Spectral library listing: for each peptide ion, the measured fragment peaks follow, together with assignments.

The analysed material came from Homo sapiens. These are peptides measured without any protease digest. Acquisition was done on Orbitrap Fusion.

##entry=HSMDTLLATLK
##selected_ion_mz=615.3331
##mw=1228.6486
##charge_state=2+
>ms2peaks
110.071   32 Imm-H
120.081   6
123.117   12
129.102   19 y1-H2O
130.065   6
130.086   6 y1-NH3
145.097   6
147.113   14 y1
155.081   5
159.092   21
173.092   8
173.443   16
202.107   8
223.156   6
225.098   8 b2
251.150   5
260.197   9 y2
324.218   15
331.186   7
361.245   4 y3
371.157   4
371.218   100
606.326   7 p-H2O++
667.291   7 b6-H2O
685.298   20 b6
742.521   18
755.339   28
780.374   5 b7-H2O
798.385   5 b7
841.590   8
869.416   5 b8
874.528   4 y8
881.264   5
913.434   5
928.613   16
941.421   7
952.456   12 b9-H2O
1005.567   5 y9
1057.659   14
1092.596   16 y10
Match confidence: 99%

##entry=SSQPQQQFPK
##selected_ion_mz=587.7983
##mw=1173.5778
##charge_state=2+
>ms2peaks
101.069   32
129.066   5
129.102   3 y1-H2O
147.077   5 a2
147.113   3 y1
157.061   9 b2-H2O
173.446   5
174.087   3
175.072   5 b2
226.119   10 QP internal
226.155   5 y2-H2O
240.098   3
244.166   24 y2
257.125   5 QQ internal
285.120   8 b3-H2O
337.151   5
354.178   13 QPQ internal
368.156   4
371.204   2
391.235   9 y3
404.194   5 QQF internal
436.735   13 y7++
465.210   5
482.237   15 QPQQ internal
491.759   10
502.266   4 y4-NH3
519.293   5 y4
592.285   2
601.312   8
611.294   5
612.276   6
629.304   19 PQQQF internal
630.327   9 y5-NH3
647.356   8 y5
758.385   8 y6-NH3
775.410   11 y6
855.437   5 y7-NH3
872.464   100 y7
874.307   2
983.493   9 y8-NH3
Match confidence: 99%

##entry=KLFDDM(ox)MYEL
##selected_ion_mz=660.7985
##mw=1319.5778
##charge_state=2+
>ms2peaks
102.055   11 Imm-E
104.053   14 Imm-M
129.103   15
132.102   38 y1
136.076   97 Imm-Y
173.439   36
173.448   13
197.129   29
239.154   7
243.135   65 y2-H2O
265.119   10 YE-CO internal
293.114   21 YE internal
317.825   10
317.848   9
378.097   7 DDM(ox) internal
383.677   9 b6++
423.097   7
423.145   9
423.181   7
504.282   6 b4
509.139   7 DDM(ox)M internal
601.296   7 b5-H2O
619.310   27 b5
656.208   10
684.335   7
702.345   18 b6-CH4SO
748.337   9 b6-H2O
750.350   37
766.347   41 b6
821.388   24
833.389   36 b7-CH4SO
869.388   11 a7
882.857   11
882.963   6
897.384   100 b7
968.466   6
996.449   30 b8-CH4SO
1032.469   8
1060.455   23 b8
1189.480   10 b9
Match confidence: 85%
Runners-up: KLFDDMM(ox)YEL, probability 10%

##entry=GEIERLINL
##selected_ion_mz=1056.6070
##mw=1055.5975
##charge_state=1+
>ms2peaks
173.436   4
173.446   25
221.795   3
269.125   5
300.156   9 b3
314.684   5
314.718   5
314.740   6
332.497   3
382.208   15
392.568   3
418.980   7
419.020   7
419.053   6
429.197   7 b4
437.122   3
524.282   5
568.273   16 b5-NH3
585.301   23 b5
607.919   4
611.388   7 y5-NH3
628.417   19 y5
653.366   4
656.363   5
670.389   4 a6
681.357   20 b6-NH3
698.383   7 b6
757.458   5 y6
760.926   4
783.472   9 a7
794.439   9 b7-NH3
811.466   11 b7
870.540   31 y7
874.229   7
874.332   5
925.513   15 b8
926.497   41
943.521   100
1038.596   8 p-H2O
1039.573   6 p-NH3
Match confidence: 99%

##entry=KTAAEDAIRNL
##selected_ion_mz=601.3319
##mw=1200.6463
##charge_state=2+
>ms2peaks
110.071   10
129.102   38
136.076   4
173.441   19
254.149   4
283.176   3 b3-H2O
312.155   3
315.752   6
315.777   5
315.801   4
371.240   3
393.164   4
420.404   4
459.294   4
488.240   4
498.305   5 y4-NH3
586.367   18 y5
592.330   4 p-H2O++
592.812   4 p-NH3++
616.293   4 b6
701.393   20 y6
727.370   4
775.886   4
783.963   3
801.453   4
828.416   5
830.437   18 y7
850.440   4
859.422   6
876.980   6
877.115   7
877.221   6
901.475   34 y8
929.520   12
960.475   7
972.512   63 y9
1025.981   4
1031.936   4
1055.552   6 y10-H2O
1073.561   100 y10
Match confidence: 99%

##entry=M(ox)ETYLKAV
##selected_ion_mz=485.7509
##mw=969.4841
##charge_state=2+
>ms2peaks
118.087   19 y1
129.102   100
136.076   20 Imm-Y
143.118   10
155.118   10
173.129   22
185.093   20
189.124   21 y2
195.077   10
202.108   22
213.087   17 b2-CH4SO
237.124   15
242.187   25
249.091   24 a2
259.075   16 b2-H2O
265.118   23
277.086   34 b2
314.136   11 b3-CH4SO
317.219   38 y3
360.123   21 b3-H2O
376.150   13
378.134   14 b3
386.136   10
386.206   12
395.211   11
404.146   16
430.303   19 y4
459.188   14
476.288   15 YLKA internal
477.200   14 b4-CH4SO
517.230   9
523.187   11 b4-H2O
577.337   17
590.283   16 b5-CH4SO
688.370   10
716.363   14
769.411   11
769.465   22
833.440   8
969.570   12
Match confidence: 99%